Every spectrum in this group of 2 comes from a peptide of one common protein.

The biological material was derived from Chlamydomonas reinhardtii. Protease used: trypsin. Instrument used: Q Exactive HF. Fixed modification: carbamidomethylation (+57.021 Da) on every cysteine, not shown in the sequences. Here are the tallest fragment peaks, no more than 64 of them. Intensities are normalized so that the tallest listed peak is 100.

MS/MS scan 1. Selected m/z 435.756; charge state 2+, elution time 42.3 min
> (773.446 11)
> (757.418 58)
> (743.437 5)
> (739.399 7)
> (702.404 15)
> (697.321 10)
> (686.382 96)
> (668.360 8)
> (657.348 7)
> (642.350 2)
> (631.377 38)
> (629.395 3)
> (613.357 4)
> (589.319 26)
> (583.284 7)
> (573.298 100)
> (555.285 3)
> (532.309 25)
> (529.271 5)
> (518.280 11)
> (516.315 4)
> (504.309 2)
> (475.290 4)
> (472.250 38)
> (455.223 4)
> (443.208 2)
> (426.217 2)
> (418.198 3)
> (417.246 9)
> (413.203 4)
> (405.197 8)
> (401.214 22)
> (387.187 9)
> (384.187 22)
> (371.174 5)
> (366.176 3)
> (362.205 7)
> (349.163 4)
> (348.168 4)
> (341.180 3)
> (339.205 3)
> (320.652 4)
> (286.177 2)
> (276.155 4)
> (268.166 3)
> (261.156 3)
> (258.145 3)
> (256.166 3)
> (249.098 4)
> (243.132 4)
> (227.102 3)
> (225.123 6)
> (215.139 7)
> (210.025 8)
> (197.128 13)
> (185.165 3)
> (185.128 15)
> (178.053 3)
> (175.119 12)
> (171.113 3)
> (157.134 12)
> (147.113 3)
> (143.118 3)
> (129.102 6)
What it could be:
1) LALTAPER - confident, 99%
Peak annotations: 175.119 [y1+]; 401.214 [y3+]; 472.250 [y4+]; 573.298 [y5+]; 686.382 [y6+]; 757.418 [y7+]; 185.128 [b2+]; 384.187 [y3-NH3+]; 455.223 [y4-NH3+]; 555.285 [y5-H2O+]; 157.134 [a2+]; 197.128 [int LT-H2O]; 215.139 [int LT]; 227.102 [int PE]; 268.166 [int ALT-H2O]; 286.177 [int ALT]

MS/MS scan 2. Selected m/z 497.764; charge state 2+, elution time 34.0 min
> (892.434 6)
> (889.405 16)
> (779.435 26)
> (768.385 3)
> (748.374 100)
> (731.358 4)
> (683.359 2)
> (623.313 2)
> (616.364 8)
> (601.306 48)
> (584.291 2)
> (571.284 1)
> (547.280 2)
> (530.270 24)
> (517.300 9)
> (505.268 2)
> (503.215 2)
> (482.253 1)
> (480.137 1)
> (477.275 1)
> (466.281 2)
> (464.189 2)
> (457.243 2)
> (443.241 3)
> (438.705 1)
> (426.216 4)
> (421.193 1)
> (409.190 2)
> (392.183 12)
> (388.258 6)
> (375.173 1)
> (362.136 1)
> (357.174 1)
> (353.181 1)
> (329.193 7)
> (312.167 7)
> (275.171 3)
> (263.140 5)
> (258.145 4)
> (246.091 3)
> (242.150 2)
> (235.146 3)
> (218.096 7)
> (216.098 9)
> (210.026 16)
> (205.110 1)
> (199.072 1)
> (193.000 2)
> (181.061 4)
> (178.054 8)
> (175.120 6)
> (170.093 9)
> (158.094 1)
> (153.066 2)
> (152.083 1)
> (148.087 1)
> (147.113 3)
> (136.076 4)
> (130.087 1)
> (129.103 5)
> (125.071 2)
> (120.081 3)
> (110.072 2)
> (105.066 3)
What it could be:
1) SQYVELQK - confident, 99%
Peak annotations: 147.113 [y1+]; 275.171 [y2+]; 388.258 [y3+]; 517.300 [y4+]; 616.364 [y5+]; 779.435 [y6+]; 216.098 [b2+]; 129.103 [y1-H2O+]; 130.087 [y1-NH3+]; 258.145 [y2-NH3+]; 199.072 [b2-NH3+]; 362.136 [b3-NH3+]; 136.076 [imm. Y]

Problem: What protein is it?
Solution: AB hydrolase-1 domain-containing protein (CHLRE_11g481250v5, A0A2K3D8Q3).

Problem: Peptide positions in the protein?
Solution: LALTAPER (171-178), SQYVELQK (248-255).

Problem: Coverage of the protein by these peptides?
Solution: Coverage: 16 of 381 residues, 4%.